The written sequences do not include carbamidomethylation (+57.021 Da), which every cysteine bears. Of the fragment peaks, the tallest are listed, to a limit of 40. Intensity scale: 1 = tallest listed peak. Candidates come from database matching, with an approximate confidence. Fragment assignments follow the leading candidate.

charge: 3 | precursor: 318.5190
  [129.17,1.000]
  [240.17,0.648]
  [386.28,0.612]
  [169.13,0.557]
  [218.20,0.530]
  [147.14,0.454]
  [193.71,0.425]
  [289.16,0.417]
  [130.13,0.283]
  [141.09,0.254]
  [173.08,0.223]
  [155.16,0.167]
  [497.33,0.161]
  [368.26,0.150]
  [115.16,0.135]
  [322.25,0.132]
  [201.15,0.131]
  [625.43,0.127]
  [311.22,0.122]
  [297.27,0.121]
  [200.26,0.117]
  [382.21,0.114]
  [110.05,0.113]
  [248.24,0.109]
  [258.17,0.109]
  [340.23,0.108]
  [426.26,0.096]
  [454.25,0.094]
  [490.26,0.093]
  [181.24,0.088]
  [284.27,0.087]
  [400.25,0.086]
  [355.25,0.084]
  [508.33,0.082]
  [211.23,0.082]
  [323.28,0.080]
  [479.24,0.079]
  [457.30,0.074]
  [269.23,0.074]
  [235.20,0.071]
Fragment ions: y1-H2O 129.17, y1 147.14, a2 173.08, y4²⁺ 193.71, b2 201.15, y2 218.20, b5-H2O²⁺ 240.17, y3 289.16, b3-H2O 311.22, y4 386.28, b4 426.26, y5 457.30, b5-H2O 479.24, b5 497.33, y7 625.43
Best candidate: AEKPAAPAAK - almost certain
Modified residues: none; Molecular formula: C42H72N12O13; Monoisotopic mass: 952.5342 Da; Share of listed intensity explained: 60%; Bonds covered: 8 of 9; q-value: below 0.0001; Neutral mass: 952.535 Da

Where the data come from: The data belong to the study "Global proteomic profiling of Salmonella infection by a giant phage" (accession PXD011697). Sample origin: Salmonella phage SPN3US. Conditions of this sample: material: cells; medium: M9CA medium with glucose. Enzyme: trypsin. MS used: Orbitrap Fusion Lumos. Fragment masses are of low resolution, good to about 0.5 m/z.